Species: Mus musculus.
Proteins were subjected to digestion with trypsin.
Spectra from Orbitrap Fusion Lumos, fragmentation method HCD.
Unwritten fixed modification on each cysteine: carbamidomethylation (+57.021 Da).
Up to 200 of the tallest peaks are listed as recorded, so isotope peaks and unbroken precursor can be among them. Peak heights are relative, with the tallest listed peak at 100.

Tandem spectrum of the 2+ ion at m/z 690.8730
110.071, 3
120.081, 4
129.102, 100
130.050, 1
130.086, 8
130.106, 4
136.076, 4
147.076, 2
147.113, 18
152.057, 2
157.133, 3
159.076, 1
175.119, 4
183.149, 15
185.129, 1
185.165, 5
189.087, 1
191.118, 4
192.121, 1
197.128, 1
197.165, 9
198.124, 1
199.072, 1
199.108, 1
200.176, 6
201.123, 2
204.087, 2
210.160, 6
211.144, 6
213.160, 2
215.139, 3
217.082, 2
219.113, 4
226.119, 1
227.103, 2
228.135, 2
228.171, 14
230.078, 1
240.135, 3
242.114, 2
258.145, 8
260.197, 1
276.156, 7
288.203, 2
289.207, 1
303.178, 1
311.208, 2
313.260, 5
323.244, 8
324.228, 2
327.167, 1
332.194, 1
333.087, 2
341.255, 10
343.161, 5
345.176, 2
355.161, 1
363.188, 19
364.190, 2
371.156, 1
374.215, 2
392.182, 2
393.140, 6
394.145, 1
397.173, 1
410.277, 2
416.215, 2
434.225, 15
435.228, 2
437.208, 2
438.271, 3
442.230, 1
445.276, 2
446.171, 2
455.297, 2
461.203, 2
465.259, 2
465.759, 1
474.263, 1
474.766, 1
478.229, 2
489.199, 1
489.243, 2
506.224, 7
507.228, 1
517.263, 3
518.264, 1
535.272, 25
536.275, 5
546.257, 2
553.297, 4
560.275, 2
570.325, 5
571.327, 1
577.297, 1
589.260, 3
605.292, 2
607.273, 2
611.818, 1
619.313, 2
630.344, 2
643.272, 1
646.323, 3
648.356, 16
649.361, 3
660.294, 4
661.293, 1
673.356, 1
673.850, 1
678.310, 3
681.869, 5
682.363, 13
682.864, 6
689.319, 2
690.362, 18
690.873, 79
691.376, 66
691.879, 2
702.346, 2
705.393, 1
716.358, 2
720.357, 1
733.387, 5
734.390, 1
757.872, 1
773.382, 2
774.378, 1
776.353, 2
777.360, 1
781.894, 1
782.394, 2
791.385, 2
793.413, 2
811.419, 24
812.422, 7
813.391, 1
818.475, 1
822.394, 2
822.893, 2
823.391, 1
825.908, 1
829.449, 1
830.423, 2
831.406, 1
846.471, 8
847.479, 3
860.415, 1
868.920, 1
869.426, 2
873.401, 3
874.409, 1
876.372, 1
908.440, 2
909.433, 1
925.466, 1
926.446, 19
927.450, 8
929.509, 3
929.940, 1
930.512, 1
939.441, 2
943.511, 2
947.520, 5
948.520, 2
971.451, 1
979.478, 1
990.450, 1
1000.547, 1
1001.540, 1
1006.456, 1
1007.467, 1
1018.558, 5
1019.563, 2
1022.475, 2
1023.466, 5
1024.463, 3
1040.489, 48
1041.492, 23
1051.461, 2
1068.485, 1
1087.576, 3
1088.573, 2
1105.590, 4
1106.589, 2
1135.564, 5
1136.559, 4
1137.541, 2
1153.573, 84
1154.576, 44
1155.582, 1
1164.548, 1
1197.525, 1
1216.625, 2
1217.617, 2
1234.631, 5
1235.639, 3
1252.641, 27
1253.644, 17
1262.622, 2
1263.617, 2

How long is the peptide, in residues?
The peptide has 12 residues.

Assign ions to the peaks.
y1 +K at 147.11, y2 +E at 276.16, y3 +S at 363.19, y4 +A at 434.23, y5 +T at 535.27, y6 +L at 648.36, y7 +Y at 811.42, y8 +D at 926.45, y9 +N at 1040.49, y10 +I at 1153.57, y11 +V at 1252.64, b2 +KV at 228.17, b3 +I at 341.26, b4 +N at 455.30, b5 +D at 570.33, b6 +Y at 733.39, b7 +L at 846.47, b8 +T at 947.52, b8 2+ at 474.26, b9 +A at 1018.56, b10 +S at 1105.59, b10 2+ at 553.30, b11 +E at 1234.63, y1-H2O at 129.10, y1-NH3 at 130.09, y2-H2O at 258.15, y3-H2O at 345.18, y4-H2O at 416.22, y5-H2O at 517.26, y6-H2O at 630.34, y7-H2O at 793.41, y8-H2O at 908.44, y9-H2O at 1022.48, y9-NH3 at 1023.47, y10-H2O at 1135.56, b2-H2O at 210.16, b2-NH3 at 211.14, b3-H2O at 323.24, b3-NH3 at 324.23, b4-NH3 at 438.27, b6-NH3 at 716.36, b7-NH3 at 829.45, b8-H2O at 929.51, b8-H2O 2+ at 465.26, b9-H2O at 1000.55, b10-H2O at 1087.58, b11-H2O at 1216.63, a2 at 200.18, a3 at 313.26, a6 at 705.39, a7 at 818.48, p-H2O 2+ at 681.87, p-NH3 2+ at 682.36, p 2+ at 690.87, int. AS at 159.08, int. VI-CO at 185.17, int. SE-CO at 189.09, int. LT-H2O at 197.13, int. SE-H2O at 199.07, int. VI at 213.16, int. LT at 215.14, int. SE at 217.08, int. IN at 228.14, int. ND at 230.08, int. IND at 343.16, int. DYL at 392.18, int. NDY at 393.14, int. VIND at 442.23, int. INDY at 506.22, immonium Y at 136.08, y1-H2O isotope at 130.11, y3 isotope at 364.19, int. NDY isotope at 394.15, y4 isotope at 435.23, b8-H2O 2+ isotope at 465.76, int. INDY isotope at 507.23, y5-H2O isotope at 518.26, y5 isotope at 536.28, b5 isotope at 571.33, y6 isotope at 649.36, p-NH3 2+ isotope at 682.86, p 2+ isotope at 691.38, p 2+ 2nd isotope at 691.88, b6 isotope at 734.39, y7 isotope at 812.42, b7 isotope at 847.48, y8 isotope at 927.45, b8-H2O isotope at 930.51, b8 isotope at 948.52, b9 isotope at 1019.56, y9-NH3 isotope at 1024.46, y9 isotope at 1041.49, b10-H2O isotope at 1088.57, b10 isotope at 1106.59, y10-H2O isotope at 1136.56, y10 isotope at 1154.58, y10 2nd isotope at 1155.58, b11 isotope at 1235.64, y11 isotope at 1253.64

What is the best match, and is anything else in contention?
KVINDYLTASEK (secure)